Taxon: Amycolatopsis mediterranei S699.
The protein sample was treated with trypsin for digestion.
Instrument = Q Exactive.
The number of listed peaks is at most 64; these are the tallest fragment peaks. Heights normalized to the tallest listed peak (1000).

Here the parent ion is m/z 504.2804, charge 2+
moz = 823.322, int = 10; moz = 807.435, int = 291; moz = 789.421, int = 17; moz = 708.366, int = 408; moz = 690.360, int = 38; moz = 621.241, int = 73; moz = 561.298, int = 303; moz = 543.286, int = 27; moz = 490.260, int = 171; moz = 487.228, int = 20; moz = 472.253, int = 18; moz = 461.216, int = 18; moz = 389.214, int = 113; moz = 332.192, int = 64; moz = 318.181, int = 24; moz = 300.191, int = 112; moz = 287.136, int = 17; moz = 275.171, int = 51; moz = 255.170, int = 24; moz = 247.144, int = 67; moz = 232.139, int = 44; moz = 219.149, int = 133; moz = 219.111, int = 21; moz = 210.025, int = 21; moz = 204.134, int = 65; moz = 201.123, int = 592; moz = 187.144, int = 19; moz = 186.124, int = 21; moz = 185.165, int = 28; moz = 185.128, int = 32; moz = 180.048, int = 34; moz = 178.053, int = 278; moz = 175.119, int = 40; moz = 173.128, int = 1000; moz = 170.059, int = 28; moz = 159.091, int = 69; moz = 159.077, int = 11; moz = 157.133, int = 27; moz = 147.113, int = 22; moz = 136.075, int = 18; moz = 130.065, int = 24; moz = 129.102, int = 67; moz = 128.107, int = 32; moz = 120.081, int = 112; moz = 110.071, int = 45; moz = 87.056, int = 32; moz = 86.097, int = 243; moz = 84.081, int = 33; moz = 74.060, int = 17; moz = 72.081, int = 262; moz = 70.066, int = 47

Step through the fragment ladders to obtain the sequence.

Precursor neutral mass is 1006.546 Da (m/z 504.2804, charge state 2+).

The y-ion series, read from the C-terminus, with a start of 19.018 (water plus a proton):
y1 147.113: +128.095 = K
y2 204.134: +57.021 = G
y3 275.171: +71.037 = A
y4 332.192: +57.021 = G
y5 389.214: +57.022 = G
y6 490.260: +101.046 = T
y7 561.298: +71.038 = A
y8 708.366: +147.068 = F
y9 807.435: +99.069 = V
Beyond the last y ion, up to the whole peptide (MH+): 200.12 = possibly L/I + S, or T + V

Take a proton (1.007) as the start and read the b series from the N-terminus:
b2 201.123: +200.116 = possibly L/I + S, or T + V
b3 300.191: +99.068 = V

Combined: [200.116]VFATGGAGK. These steps give only the mass of each gap.

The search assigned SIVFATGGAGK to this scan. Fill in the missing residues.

The gap of 200.116 is SI, calculated 200.116.
Calculated mass 1006.545 Da; observed 1006.546 Da.

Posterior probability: 99%
Annotated peaks:
- immonium V, 72.081
- immonium T, 74.060
- immonium K-NH3, 84.081
- immonium L/I, 86.097
- immonium F, 120.081
- y1-H2O, 129.102
- y1, 147.113
- internal-TG, 159.077
- a2, 173.128
- y2-H2O, 186.124
- b2, 201.123
- y2, 204.134
- internal-FA, 219.111
- internal-VF-CO, 219.149
- internal-VF, 247.144
- y3, 275.171
- internal-ATGG, 287.136
- b3, 300.191
- internal-VFA, 318.181
- y4, 332.192
- y5, 389.214
- y6-H2O, 472.253
- y6, 490.260
- y7-H2O, 543.286
- y7, 561.298
- y8-H2O, 690.360
- y8, 708.366
- y9-H2O, 789.421
- y9, 807.435